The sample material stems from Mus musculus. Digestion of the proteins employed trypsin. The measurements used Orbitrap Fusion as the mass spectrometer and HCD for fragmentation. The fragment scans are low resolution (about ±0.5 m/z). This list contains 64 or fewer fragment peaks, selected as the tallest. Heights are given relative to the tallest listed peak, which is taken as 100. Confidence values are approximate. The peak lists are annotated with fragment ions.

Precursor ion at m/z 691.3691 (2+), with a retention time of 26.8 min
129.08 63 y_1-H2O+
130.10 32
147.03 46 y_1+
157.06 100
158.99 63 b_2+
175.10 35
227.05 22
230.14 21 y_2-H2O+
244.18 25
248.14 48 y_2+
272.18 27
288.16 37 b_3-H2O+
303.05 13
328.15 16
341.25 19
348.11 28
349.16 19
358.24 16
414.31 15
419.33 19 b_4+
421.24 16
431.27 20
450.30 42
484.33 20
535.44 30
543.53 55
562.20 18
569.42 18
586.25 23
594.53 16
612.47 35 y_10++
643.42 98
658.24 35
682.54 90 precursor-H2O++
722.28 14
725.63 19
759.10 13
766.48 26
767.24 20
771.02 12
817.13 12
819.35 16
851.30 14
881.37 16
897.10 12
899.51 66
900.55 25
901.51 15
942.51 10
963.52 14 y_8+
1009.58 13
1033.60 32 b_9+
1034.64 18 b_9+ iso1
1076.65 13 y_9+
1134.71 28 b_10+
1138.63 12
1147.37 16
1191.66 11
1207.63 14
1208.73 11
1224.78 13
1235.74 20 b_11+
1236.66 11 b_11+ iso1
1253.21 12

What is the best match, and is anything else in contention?
GTFLIRESETTK
Confidence: 0.99
Competing matches: none in contention

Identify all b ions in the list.
b2, b4, b9, b10 and b11.

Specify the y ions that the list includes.
y1, y2, y8, y9 and y10.

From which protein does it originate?
Tyrosine-protein kinase Fyn (Fyn, P39688), residues 171 to 182.

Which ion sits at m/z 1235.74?
Peak m/z 1235.74 -> b_11+: the first 11 residues (GTFLIRESETT), charge 1+.